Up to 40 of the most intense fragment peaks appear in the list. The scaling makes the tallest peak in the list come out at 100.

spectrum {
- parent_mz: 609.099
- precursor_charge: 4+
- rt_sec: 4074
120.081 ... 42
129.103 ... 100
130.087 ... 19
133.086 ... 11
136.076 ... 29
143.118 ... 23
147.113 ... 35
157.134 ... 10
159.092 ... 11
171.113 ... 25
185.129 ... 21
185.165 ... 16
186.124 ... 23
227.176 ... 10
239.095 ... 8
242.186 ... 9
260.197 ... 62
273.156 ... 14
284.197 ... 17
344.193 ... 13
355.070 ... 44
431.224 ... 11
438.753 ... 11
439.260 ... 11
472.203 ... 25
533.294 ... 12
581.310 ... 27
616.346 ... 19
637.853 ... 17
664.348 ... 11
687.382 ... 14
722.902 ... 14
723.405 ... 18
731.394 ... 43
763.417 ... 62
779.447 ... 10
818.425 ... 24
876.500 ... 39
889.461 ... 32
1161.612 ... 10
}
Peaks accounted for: 147.113 -> y1 | 260.197 -> y2 | 533.294 -> y5 | 731.394 -> y7 | 818.425 -> y8 | 889.461 -> y9 | 1161.612 -> y12 | 581.310 -> y12^2+ | 637.853 -> y13^2+ | 687.382 -> y14^2+ | 722.902 -> y15^2+ | 779.447 -> y16^2+ | 273.156 -> b5^2+ | 616.346 -> b6 | 763.417 -> b7 | 876.500 -> b8 | 438.753 -> b8^2+ | 129.103 -> y1-18 | 130.087 -> y1-17 | 242.186 -> y2-18 | 143.118 -> int(VA-28) | 157.134 -> int(LA-28) | 171.113 -> int(VA) | 185.129 -> int(LA) | 186.124 -> int(GK) | 227.176 -> int(LL) | 284.197 -> int(LAV) | 344.193 -> int(SGKA) | 472.203 -> int(PTTGD) | 120.081 -> imm(F) | 723.405 -> y15^2+ 13C
Best match: M[+15.9949]KVVAAFLLAVLSGKASPTTGDIK
Confidence: 0.90
Lower-ranked matches: MKVVAAYLLAVLSGKASPTSADIK (0.05)
More than one peptide fits the precursor and some of the fragments.
PTMs: oxidation on M1
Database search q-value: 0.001
Order not fixed by the main ion series: M1-A5, S13-K15, P18-T19, T20-D22

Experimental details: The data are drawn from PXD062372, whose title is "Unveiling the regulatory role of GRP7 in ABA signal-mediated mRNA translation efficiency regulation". Sample: Arabidopsis thaliana. Conditions of this sample: material: seedlings, 3 days old; strain: Col-0; genotype: pACTIN2::FLAG-eL18y transgenic; extract: anti-FLAG immunoprecipitate; method: in-gel digest, nanoLC-MS/MS Q Exactive. Proteolytic enzyme: trypsin. These are HCD spectra.